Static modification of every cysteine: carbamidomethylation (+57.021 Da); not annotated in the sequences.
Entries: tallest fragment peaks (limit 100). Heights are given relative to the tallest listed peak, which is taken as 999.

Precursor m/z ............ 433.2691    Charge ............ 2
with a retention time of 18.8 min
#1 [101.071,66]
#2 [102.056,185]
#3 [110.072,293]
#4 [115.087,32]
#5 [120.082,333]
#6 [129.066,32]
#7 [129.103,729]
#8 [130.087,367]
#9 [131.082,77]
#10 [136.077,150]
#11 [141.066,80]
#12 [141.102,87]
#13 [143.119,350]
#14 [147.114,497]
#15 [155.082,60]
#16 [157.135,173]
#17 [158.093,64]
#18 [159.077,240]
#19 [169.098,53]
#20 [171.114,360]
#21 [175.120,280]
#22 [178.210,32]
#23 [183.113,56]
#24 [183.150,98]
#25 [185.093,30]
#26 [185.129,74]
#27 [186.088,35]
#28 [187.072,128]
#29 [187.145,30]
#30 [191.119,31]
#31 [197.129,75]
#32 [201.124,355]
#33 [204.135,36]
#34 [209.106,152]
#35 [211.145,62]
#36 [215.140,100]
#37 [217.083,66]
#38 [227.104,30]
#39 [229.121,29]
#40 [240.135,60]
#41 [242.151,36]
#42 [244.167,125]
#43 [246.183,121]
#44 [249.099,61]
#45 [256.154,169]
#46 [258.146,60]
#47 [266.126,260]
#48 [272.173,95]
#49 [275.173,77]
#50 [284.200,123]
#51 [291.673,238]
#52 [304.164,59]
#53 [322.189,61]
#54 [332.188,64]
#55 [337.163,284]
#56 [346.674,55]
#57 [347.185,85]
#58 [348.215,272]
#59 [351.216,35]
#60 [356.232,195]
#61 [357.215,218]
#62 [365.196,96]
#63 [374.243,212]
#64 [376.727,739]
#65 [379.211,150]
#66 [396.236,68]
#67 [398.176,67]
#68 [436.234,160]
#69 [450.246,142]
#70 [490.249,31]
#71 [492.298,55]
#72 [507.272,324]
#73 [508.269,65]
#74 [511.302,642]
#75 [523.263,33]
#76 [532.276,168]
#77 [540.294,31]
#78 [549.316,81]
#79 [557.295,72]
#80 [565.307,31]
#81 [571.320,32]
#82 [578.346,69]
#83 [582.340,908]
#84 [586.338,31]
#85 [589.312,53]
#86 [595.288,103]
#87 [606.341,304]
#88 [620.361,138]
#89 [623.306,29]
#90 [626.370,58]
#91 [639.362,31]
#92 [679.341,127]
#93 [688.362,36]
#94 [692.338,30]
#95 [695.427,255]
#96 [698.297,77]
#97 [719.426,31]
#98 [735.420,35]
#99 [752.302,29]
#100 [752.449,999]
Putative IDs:
1. LGLAHQVK, 99%
PTMs: none
Monoisotopic mass: 864.5181 Da
Bond coverage: 7 of 7
Peak identities: imm(Q) (101.071); imm(H) (110.072); y(1)-H2O (129.103); y(1)-NH3 (130.087); a(2) (143.119); y(1) (147.114); LA-CO internal (157.135); b(2) (171.114); LA internal (185.129); AH internal (209.106); GLA internal (242.151); y(2) (246.183); y(4)^2+ (256.154); HQ internal (266.126); b(3) (284.200); y(5)^2+ (291.673); LAH internal (322.189); AHQ internal (337.163); y(6)^2+ (348.215); y(3)-H2O (356.232); y(3)-NH3 (357.215); HQV internal (365.196); y(3) (374.243); y(7)^2+ (376.727); GLAH internal (379.211); AHQV internal (436.234); LAHQ internal (450.246); b(5) (492.298); y(4) (511.302); y(5)-NH3 (565.307); y(5) (582.340); b(6) (620.361); y(6) (695.427); b(7) (719.426); y(7)-NH3 (735.420); y(7) (752.449)

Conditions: Sample conditions: run type: standard; material: synthetic tryptic peptide pool. Acquisition: HCD on Orbitrap Fusion ETD. Source: synthetic peptides.